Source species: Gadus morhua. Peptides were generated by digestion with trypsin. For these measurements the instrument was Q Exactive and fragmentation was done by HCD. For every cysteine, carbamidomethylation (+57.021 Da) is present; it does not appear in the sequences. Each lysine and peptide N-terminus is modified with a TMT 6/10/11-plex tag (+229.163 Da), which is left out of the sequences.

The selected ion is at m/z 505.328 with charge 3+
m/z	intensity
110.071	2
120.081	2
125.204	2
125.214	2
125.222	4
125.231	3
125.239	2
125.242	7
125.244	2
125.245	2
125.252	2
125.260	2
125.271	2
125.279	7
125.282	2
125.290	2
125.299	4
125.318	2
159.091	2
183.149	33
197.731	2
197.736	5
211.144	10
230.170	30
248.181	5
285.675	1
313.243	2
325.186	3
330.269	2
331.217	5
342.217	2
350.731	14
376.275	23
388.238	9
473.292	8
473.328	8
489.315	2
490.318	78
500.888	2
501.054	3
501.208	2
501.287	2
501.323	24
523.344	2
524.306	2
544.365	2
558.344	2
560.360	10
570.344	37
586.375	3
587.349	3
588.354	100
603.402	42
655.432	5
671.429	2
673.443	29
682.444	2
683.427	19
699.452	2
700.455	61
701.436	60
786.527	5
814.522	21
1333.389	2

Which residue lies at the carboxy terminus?
That is lysine (K).

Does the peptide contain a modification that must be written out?
No, none to report.

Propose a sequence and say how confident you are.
{"TGLSLLPLNK": "99%"}

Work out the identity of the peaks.
internal LP-CO = 183.149, internal LP = 211.144, tag ion = 230.170, internal PLN = 325.186, b1 = 331.217, y4-NH3++ = 342.217, y4++ = 350.731, y1 = 376.275, b2 = 388.238, y2-NH3 = 473.292, a3 = 473.328, y2 = 490.318, b3 = 501.323, a4 = 560.360, b4-H2O = 570.344, y3-NH3 = 586.375, b4 = 588.354, y3 = 603.402, a5 = 673.443, y4-H2O = 682.444, b5-H2O = 683.427, y4 = 700.455, b5 = 701.436, a6 = 786.527, b6 = 814.522

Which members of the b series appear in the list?
b1, b2, b3, b4, b5 and b6.